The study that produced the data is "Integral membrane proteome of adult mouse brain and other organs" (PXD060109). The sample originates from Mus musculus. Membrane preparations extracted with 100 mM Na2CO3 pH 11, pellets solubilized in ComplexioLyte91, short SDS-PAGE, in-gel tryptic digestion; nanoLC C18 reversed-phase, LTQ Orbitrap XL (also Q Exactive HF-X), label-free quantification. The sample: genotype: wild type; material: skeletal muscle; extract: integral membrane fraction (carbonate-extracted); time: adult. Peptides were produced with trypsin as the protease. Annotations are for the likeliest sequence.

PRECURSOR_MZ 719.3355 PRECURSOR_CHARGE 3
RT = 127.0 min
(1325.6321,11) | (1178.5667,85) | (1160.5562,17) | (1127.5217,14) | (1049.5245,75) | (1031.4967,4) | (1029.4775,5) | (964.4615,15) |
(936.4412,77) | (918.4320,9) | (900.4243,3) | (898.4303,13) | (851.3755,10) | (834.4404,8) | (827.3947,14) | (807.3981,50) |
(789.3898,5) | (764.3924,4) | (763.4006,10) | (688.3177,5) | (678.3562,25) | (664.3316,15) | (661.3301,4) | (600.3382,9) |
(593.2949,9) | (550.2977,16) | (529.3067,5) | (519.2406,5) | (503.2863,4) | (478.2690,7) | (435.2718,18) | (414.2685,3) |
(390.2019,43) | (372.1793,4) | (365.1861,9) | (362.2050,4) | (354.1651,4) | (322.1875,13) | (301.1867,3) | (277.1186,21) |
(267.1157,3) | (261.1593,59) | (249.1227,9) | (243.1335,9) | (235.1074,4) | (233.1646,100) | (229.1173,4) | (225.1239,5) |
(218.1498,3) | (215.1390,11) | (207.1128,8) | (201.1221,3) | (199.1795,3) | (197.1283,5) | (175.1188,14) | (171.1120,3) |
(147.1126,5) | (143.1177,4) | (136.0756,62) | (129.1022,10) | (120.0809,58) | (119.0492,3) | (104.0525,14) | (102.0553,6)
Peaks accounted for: y1 at 147.1126; y2 at 218.1498; y3 at 365.1861; y4 at 478.2690; y5 at 593.2949; y6 at 664.3316; y7 at 827.3947; y8 at 898.4303; y9 at 1029.4775; b6 at 688.3177; b7 at 851.3755; b8 at 964.4615; b9 at 1127.5217; y1-H2O at 129.1022; y2-NH3 at 201.1221; y3-CH4SO at 301.1867; y4-CH4SO at 414.2685; y6-CH4SO at 600.3382; y7-CH4SO at 763.4006; imm(E) at 102.0553; imm(M) at 104.0525; imm(Y) at 136.0756
Ranking:
#1 SKLDEDYLYMAYADIM(ox)AK, 99%
Modified residues: oxidation on M16 | Molecular formula: C96H146N20O32S2 | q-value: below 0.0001 | Organism: Mus musculus | Precursor neutral mass: 2154.985 Da